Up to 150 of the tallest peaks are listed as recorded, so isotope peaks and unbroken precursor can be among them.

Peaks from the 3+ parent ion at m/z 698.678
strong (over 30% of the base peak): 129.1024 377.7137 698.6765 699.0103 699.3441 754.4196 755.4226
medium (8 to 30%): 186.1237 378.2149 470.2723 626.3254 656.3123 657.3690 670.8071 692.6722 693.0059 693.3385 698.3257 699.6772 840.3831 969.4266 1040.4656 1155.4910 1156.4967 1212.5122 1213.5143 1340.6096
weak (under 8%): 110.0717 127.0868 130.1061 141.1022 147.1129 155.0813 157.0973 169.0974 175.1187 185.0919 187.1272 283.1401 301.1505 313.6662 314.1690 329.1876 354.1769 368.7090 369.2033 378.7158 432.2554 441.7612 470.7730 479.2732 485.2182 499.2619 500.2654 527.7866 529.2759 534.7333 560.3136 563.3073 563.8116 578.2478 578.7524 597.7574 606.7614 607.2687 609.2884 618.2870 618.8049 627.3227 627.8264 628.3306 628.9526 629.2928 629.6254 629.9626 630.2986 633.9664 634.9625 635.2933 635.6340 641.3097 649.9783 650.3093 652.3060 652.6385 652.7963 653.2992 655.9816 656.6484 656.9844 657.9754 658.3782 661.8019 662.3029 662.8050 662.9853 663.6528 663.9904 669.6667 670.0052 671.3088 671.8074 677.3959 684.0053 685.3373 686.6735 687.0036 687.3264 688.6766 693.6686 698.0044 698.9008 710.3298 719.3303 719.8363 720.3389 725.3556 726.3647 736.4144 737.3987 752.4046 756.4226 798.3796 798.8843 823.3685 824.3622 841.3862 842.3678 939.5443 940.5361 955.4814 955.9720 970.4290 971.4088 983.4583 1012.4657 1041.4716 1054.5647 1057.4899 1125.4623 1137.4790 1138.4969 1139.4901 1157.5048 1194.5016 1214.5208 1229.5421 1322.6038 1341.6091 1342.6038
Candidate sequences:
#1 SPGTRPEDEADGKPPQREK, probability 0.99
Explained intensity: 86%
Source protein: Sodium- and chloride-dependent taurine transporter (Slc6a6, O35316)
Protein positions: 25-43
Peaks accounted for:
y6: 754.4196
prec(3+): 698.6765
prec(3+)+i: 699.0103
y1-H2O: 129.1024
y6(2+): 377.7137
prec(3+)+2i: 699.3441
y6+i: 755.4226
b11: 1155.4910
int. GK: 186.1237
b12: 1212.5122
y6(2+)+i: 378.2149
b11+i: 1156.4967
y5: 657.3690
prec-NH3(3+): 693.0059
y8(2+): 470.2723
b13: 1340.6096
b8: 840.3831
b13(2+): 670.8071
prec(3+)+3i: 699.6772
b12+i: 1213.5143
prec-NH3(3+)+i: 693.3385
b9: 969.4266
prec-H2O(3+): 692.6722
b10: 1040.4656
b13(2+)+i: 671.3088
b13-H2O(2+): 661.8019
b13+i: 1341.6091
y8(2+)+i: 470.7730
b5: 499.2619
a2: 157.0973
b14(2+): 719.3303
y6+2i: 756.4226
y6-NH3: 737.3987
b14(2+)+i: 719.8363
b10+i: 1041.4716
y5+i: 658.3782
b11+2i: 1157.5048
b13-H2O(2+)+i: 662.3029
b9+i: 970.4290
y11(2+): 627.8264
y5(2+): 329.1876
b8+i: 841.3862
prec-NH3(3+)+2i: 693.6686
y10(2+): 563.3073
b2: 185.0919
int. DGK: 301.1505
y18(3+): 669.6667
b11(2+): 578.2478
y11(2+)+i: 628.3306
y6-H2O: 736.4144
y1-H2O+i: 130.1061
y6(2+)+2i: 378.7158
b7: 725.3556
y8: 939.5443
y18(3+)+i: 670.0052
b14-H2O(2+): 710.3298
b7-H2O(2+): 354.1769
b12+2i: 1214.5208
y10(2+)+i: 563.8116
b12(2+): 606.7614
b9(2+): 485.2182
b13(2+)+2i: 671.8074
y17(2+): 955.4814
b11(2+)+i: 578.7524
y7(2+): 441.7612
b12-H2O: 1194.5016
y9(2+): 527.7866
y14(2+): 798.3796
y9: 1054.5647
b13-H2O(2+)+2i: 662.8050
y1: 147.1129
y6-NH3(2+): 369.2033
b7+i: 726.3647
a10: 1012.4657
b11-H2O: 1137.4790
b13-H2O: 1322.6038
y14(2+)+i: 798.8843
b5+i: 500.2654
int. PG-CO: 127.0868
y6-H2O(2+): 368.7090
b14(2+)+2i: 720.3389
b13+2i: 1342.6038
y12(2+): 685.3373
int. PG: 155.0813
b12-H2O(2+): 597.7574
b12(2+)+i: 607.2687
y3: 432.2554
y4: 560.3136
int. PPQR: 479.2732
int. GK+i: 187.1272

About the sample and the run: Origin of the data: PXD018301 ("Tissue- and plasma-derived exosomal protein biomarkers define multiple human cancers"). Organisms in this study: Homo sapiens and Mus musculus. The sample: strain: 4T1 (breast cancer cell line); material: exosomes from cell culture supernatant; extract: sequential ultracentrifugation, tryptic digest. Proteolysis: trypsin. The fragments were produced by HCD.